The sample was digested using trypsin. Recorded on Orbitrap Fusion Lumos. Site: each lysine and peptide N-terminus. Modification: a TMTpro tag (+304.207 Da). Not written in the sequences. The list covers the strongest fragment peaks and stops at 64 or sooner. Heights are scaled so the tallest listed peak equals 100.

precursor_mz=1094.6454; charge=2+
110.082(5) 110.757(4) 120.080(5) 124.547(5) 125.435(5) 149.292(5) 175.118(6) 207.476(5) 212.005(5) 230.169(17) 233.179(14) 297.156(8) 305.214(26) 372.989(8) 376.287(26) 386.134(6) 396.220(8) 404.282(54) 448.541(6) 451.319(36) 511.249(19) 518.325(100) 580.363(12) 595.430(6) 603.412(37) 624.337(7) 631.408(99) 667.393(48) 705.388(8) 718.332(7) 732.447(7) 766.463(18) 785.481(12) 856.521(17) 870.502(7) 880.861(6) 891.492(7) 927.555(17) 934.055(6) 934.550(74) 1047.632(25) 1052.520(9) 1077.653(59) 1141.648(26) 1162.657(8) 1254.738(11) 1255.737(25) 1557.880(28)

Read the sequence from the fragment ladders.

In neutral form, the 2+ precursor at m/z 1094.6454 has a mass of 2187.276 Da.

The y ladder begins at 19.018 (water plus a proton) and is read from the C-terminus:
y1 451.319: +432.301 = K(+304.21)
y2 580.363: +129.044 = E
y3 667.393: +87.030 = S
y4 766.463: +99.070 = V
y6 934.550: +168.087 = perhaps A + P (order unknown)
y7 1047.632: +113.082 = L/I
y8 1162.657: +115.025 = D
y ion 1557.880: +395.223 = a gap that this step does not resolve
From the final y ion to the full peptide (MH+): 630.40 = a gap that this step does not resolve

b series, reading in from the N-terminus, initial value a proton (1.007):
b1 404.282: +403.275 = V with the terminal +304.21
b2 518.325: +114.043 = N
b3 631.408: +113.083 = L/I
b5 785.481: +154.073 = perhaps G + P (order unknown)
b6 856.521: +71.040 = A
b7 927.555: +71.034 = A
b9 1141.648: +214.093 = perhaps D + V (order unknown)
b10 1254.738: +113.090 = L/I

The complement of y 1162.657 lies 99.08 from b 927.555: V

Putting the steps together: VNL[gap 154.073]AAVDL[gap 168.087]VSEK. This is not a full sequence. L = Leu or Ile.

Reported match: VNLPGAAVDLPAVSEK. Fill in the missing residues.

PG accounts for the 154.073 gap (calc. 154.074).
PA accounts for the 168.087 gap (calc. 168.090).
Calculated mass 2187.276 Da; observed 2187.276 Da.

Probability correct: 99%
Explained peaks: 451.32 [y1 +K], 580.36 [y2 +E], 667.39 [y3 +S], 766.46 [y4 +V], 934.55 [y6 +PA], 1047.63 [y7 +L], 1162.66 [y8 +D], 1557.88 [y13], 404.28 [b1 +V], 518.33 [b2 +N], 631.41 [b3 +L], 785.48 [b5 +PG], 856.52 [b6 +A], 927.56 [b7 +A], 1141.65 [b9 +VD], 1254.74 [b10 +L], 376.29 [a1], 603.41 [a3], 297.16 [PGAA internal], 396.22 [PGAAV internal], 511.25 [PGAAVD internal], 305.21 [tag ion]